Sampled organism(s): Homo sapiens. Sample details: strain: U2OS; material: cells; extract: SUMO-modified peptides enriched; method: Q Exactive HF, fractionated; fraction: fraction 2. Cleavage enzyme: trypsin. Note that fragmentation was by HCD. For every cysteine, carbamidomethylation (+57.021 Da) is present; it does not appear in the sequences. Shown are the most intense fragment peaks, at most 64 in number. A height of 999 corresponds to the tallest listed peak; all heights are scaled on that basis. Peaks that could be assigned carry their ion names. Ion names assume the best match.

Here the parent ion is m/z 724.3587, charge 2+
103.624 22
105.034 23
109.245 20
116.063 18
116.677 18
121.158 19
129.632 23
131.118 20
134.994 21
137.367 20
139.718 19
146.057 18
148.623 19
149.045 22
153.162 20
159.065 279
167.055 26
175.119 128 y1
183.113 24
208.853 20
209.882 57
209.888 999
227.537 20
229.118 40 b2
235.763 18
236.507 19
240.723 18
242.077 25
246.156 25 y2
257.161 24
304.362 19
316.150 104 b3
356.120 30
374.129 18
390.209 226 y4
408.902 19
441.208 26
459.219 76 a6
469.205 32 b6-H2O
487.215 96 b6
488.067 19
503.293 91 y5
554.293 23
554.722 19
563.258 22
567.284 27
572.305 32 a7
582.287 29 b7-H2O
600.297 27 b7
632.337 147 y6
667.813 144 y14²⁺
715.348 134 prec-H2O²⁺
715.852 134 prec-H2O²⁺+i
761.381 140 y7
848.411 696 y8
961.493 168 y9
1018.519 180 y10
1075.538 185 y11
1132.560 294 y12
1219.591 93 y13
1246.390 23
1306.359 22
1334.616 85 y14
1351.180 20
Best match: LN(+0.98)SGGGLSEELGSAR
Chance of being right: 99%
Calculated mass: 1446.6951 Da; Protein match: Histone-lysine N-methyltransferase EHMT2 (EHMT2, Q96KQ7); Location: 230-244